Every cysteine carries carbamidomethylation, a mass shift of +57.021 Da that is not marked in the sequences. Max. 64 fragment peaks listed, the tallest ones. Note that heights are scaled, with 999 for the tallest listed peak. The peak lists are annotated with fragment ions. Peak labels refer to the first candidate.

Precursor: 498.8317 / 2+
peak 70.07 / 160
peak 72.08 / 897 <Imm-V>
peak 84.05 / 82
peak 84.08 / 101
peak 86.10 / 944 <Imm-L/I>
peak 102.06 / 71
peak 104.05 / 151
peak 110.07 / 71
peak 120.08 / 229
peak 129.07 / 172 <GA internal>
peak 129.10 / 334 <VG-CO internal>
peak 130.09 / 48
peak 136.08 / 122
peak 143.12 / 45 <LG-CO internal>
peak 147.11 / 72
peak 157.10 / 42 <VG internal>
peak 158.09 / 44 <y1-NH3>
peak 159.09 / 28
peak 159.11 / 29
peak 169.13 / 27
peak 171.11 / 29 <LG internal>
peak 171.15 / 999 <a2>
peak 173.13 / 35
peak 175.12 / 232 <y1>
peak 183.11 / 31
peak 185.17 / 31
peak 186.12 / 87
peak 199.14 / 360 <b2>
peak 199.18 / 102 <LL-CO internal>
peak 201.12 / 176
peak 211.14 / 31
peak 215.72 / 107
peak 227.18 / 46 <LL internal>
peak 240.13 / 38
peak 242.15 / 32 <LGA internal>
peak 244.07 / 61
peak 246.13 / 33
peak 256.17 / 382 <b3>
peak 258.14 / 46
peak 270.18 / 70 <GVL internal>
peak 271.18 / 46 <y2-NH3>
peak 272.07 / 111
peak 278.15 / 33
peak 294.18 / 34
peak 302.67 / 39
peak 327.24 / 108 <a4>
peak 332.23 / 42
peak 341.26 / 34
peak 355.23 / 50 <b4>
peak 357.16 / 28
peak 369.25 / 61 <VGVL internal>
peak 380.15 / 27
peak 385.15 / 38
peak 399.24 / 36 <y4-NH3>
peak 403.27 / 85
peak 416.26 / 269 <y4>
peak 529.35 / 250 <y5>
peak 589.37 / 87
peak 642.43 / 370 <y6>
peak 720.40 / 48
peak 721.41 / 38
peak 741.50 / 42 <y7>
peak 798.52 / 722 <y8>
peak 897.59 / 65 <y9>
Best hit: VVGVLLGALR, very high, 99%
Modifications: none
Chemical formula: C46H85N13O11
Calculated monoisotopic mass: 995.6492 Da
Precursor mass error: -0.3 ppm
Matched intensity: 73%
Cleavages seen: 7 of 9
Source protein: 26S proteasome non ATPase regulatory subunit 7 (EmuJ_000687300, A0A068Y4B6)
Position in protein: 49-58
Species: Echinococcus multilocularis
Precursor neutral mass: 995.649 Da
Residues whose order the peaks leave open: G7-L9

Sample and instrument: Biological source: Echinococcus multilocularis. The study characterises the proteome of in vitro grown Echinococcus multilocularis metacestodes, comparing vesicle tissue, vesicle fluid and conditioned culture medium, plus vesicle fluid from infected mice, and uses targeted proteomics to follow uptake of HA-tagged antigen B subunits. Experimental condition: material: metacestode vesicle tissue; method: nanoLC C18, Q Exactive, data-dependent label-free. Digestion enzyme: trypsin. Fragmentation by HCD.